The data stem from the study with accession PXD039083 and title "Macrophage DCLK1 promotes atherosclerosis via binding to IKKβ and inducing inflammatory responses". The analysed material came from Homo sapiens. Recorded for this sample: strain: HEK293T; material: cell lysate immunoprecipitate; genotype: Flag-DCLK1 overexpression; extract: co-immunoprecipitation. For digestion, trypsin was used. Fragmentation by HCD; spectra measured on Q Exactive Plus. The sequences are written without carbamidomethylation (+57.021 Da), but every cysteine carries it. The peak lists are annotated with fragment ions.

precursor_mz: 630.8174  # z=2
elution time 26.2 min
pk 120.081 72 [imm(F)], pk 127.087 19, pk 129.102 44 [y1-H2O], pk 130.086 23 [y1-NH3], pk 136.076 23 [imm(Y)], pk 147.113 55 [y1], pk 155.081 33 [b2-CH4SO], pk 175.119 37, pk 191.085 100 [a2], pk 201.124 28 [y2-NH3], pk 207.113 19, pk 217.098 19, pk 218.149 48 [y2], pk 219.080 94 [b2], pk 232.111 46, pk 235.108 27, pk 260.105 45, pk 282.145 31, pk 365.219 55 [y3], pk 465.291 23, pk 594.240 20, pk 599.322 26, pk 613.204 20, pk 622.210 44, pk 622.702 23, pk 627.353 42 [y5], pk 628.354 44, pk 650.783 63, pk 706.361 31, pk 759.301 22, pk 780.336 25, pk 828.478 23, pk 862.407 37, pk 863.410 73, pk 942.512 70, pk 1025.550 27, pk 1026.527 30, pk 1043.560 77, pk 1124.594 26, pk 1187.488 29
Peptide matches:
#1 M(ox)ATNTVYVFAK (prob. 0.99)
Molecular formula: C57H89N13O17S; Calculated monoisotopic mass: 1259.6220 Da; Explained intensity: 39%; From protein: DNA-directed RNA polymerase II subunit RPB2 (POLR2B, P30876); Location: 200-210; Observed mass: 1259.620 Da